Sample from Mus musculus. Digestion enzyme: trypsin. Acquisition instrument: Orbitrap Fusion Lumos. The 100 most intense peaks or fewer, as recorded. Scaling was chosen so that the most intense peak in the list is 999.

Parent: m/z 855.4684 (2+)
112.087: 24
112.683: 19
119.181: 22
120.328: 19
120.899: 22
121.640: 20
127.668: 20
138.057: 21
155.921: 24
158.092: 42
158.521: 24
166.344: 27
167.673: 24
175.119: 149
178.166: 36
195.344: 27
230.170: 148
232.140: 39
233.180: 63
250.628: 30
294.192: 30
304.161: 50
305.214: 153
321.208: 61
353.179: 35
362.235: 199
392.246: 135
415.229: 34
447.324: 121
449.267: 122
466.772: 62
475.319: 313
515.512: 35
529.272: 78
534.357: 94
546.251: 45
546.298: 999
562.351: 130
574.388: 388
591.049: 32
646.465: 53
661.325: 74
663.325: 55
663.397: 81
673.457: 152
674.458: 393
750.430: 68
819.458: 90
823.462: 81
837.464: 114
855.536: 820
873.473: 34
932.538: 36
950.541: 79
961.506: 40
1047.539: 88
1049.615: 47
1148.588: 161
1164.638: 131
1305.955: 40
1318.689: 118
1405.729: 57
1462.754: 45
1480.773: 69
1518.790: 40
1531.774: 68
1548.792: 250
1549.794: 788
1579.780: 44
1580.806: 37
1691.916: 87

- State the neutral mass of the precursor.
  1708.922 Da [(m/z − 1.00728) × 2].

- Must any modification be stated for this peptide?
  Yep: a TMTpro tag on the N-terminus.

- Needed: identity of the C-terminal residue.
  It is arginine (R).

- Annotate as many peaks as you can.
  112.09 → R-NH3 immonium
158.09 → y1-NH3
175.12 → y1
232.14 → y2
305.21 → intact tag
392.25 → b1
415.23 → y4-NH3
449.27 → b2
529.27 → y5-NH3
534.36 → a3
546.30 → y5
562.35 → b3
661.33 → y6
663.40 → b4
750.43 → b5
819.46 → b6-H2O
837.46 → b6
873.47 → y8
932.54 → b7-H2O
950.54 → b7
1047.54 → y10
1049.62 → b8
1148.59 → y11
1164.64 → b9
1318.69 → y13
1518.79 → b13-NH3

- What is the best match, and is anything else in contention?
  [TMTpro]-SGITSSLVDNSLGR
Reliability: 99%
Close rivals: none close

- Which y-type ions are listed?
  y1, y2, y5, y6, y8, y10, y11 and y13.

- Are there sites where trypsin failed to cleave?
  Missed sites: 0.

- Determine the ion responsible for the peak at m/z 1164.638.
  m/z 1164.638 is identified as b9, representing the first 9 residues (SGITSSLVD), charge 1+.